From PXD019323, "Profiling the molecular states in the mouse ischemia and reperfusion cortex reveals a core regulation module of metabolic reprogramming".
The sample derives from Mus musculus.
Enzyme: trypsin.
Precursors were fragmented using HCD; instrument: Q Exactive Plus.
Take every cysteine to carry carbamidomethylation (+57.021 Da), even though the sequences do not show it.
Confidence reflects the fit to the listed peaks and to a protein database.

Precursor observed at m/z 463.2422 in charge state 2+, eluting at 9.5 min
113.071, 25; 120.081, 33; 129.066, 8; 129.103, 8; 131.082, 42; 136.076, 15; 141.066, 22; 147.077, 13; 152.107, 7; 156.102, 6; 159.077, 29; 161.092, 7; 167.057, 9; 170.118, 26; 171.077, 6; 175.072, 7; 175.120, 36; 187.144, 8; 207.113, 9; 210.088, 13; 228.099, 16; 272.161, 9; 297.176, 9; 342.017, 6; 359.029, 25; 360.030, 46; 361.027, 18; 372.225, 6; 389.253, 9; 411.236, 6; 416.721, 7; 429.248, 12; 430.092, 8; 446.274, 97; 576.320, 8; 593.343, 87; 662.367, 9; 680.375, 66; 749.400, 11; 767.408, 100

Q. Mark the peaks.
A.
ion	m/z
y1	175.120
y2	389.253
y3	446.274
y4	593.343
y4^2	297.176
y5	680.375
y6	767.408
b2	159.077
y2-NH3	372.225
y3-NH3	429.248
y4-NH3	576.320
y5-H2O	662.367
y6-H2O	749.400
b2-H2O	141.066
b3-H2O	228.099
a2	131.082
internal-SS-CO	147.077
internal-SS	175.072
internal-GK[hydroxyisobutyryl]	272.161
immonium F	120.081

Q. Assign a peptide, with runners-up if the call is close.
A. GTSSFGK[hydroxyisobutyryl]R
Posterior probability: 0.90

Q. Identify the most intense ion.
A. It is y6 at m/z 767.408: the last 6 residues (SSFGKR), charge 1+.

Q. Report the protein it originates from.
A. Large ribosomal subunit protein eL37 (Rpl37, Q9D823), residues 4 to 11.